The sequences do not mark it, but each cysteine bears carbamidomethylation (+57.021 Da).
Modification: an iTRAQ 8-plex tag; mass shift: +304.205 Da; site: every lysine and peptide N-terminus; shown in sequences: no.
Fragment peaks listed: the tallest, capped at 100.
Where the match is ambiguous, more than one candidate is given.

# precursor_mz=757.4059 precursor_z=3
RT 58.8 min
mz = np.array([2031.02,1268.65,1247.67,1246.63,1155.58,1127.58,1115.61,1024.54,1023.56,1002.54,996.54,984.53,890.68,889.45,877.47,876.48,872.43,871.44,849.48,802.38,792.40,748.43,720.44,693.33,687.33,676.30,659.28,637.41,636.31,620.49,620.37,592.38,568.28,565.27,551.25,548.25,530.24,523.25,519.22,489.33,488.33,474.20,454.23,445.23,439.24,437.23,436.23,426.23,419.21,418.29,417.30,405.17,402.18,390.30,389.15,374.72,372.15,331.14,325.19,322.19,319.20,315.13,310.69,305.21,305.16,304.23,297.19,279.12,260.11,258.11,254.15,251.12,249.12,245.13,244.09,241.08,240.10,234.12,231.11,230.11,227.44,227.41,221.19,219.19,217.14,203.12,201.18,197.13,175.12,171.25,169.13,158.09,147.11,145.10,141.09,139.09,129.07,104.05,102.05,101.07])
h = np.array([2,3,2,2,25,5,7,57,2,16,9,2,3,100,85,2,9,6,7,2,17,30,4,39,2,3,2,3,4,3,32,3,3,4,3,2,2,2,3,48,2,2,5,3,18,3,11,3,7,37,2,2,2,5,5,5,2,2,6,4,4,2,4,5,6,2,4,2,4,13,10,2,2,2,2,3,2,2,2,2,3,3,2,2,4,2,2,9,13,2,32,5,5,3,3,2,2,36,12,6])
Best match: LAMQEFMILPVGAENFR (confident)
Modifications: only the fixed ones | Molecular formula: C96[13C]7H164N25[15N]O27S2 | Explained intensity: 85% | Cleavages seen: 16 of 16 | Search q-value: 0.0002 | Measured neutral mass: 2269.196 Da
Fragment annotation: 101.07 imm Q, 102.05 imm E, 104.05 imm M, 129.07 GA internal, 158.09 y1-NH3, 169.13 PV-CO internal, 175.12 y1, 197.13 PV internal, 217.14 MI-CO internal, 230.11 QE-CO internal, 240.10 QE-H2O internal, 244.09 EN internal, 245.13 MI internal, 251.12 FM-CO internal, 254.15 PVG internal, 258.11 QE internal, 260.11 MQ internal, 279.12 FM internal, 305.16 y2-NH3, 305.21 whole tag, 315.13 AEN internal, 322.19 y2, 325.19 PVGA internal, 331.14 AMQ internal, 389.15 MQE internal, 390.30 a1, 418.29 b1, 419.21 y3-NH3, 436.23 y3, 445.23 y8++, 454.23 PVGAE internal, 489.33 b2, 548.25 y4-NH3, 565.27 y4, 592.38 a3, 620.37 b3, 636.31 y5, 676.30 y6-NH3, 693.33 y6, 720.44 a4, 748.43 b4, 792.40 y7, 849.48 a5, 871.44 y8-H2O, 872.43 y8-NH3, 877.47 b5, 889.45 y8, 984.53 y9-H2O, 1002.54 y9, 1024.54 b6, 1115.61 y10, 1127.58 a7, 1155.58 b7, 1268.65 b8

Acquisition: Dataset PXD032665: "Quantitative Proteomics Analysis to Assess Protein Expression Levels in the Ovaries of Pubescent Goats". The material is from Capra hircus. Cleavage enzyme: trypsin. Note that the instrument was Q Exactive HF.